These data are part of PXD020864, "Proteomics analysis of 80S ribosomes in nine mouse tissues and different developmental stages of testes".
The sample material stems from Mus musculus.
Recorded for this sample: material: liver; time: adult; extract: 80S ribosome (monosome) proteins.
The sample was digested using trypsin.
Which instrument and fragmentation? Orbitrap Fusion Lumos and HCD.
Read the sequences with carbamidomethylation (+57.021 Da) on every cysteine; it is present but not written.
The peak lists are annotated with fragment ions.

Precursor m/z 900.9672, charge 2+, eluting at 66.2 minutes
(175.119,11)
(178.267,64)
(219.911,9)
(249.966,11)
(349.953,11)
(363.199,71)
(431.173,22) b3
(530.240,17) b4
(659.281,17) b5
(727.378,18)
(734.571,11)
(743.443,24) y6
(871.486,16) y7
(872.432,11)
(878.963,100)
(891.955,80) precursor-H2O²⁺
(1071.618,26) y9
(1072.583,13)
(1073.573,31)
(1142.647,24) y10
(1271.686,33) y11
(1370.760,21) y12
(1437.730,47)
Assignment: [Carbamyl]-MQQVEASLQPETLRK (40%)
Neutral mass: 1799.920 Da